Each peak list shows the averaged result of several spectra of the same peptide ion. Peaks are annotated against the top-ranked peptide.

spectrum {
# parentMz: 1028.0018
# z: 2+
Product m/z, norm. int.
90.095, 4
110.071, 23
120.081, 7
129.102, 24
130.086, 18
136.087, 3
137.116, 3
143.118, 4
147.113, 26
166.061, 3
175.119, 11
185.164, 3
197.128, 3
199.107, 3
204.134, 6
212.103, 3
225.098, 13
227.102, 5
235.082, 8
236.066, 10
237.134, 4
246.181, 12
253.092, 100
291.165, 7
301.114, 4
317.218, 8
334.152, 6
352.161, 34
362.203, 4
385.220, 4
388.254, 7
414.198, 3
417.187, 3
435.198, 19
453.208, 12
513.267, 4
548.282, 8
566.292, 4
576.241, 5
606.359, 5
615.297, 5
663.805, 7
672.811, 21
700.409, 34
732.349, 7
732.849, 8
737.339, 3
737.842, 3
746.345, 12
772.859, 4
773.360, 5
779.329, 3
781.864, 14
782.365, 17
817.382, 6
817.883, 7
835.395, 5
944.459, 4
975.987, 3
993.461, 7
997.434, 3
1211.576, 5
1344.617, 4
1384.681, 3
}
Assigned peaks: 253.092 [b2]; 352.161 [b3]; 147.113 [y1]; 129.102 [y1-H2O]; 110.071 [imm(H)]; 435.198 [b4-H2O]; 130.086 [y1-NH3]; 225.098 [a2]; 453.208 [b4]; 246.181 [y2]; 317.218 [y3]; 235.082 [b2-H2O]; 548.282 [b5-H2O]; 120.081 [imm(F)]; 388.254 [y4]; 334.152 [b3-H2O]; 606.359 [y6]; 237.134 [int(HV)]; 566.292 [b5]
Top candidate: DHVTLGEM[+57.0215]HSGLDFAAAVK - high, 85% / DHVTLGEMH[+57.0215]SGLDFAAAVK - very low, 10%
Theoretical neutral mass: 2053.9891 Da | Matched intensity: 54% | Protein match: Serine--tRNA ligase (serS, P0A8L1) | Protein positions: 138-156 | Residues whose order the peaks leave open: D1-H2, G6-D13, F14-A15

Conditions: The sample was sourced from Escherichia coli. Spectra were acquired by HCD fragmentation.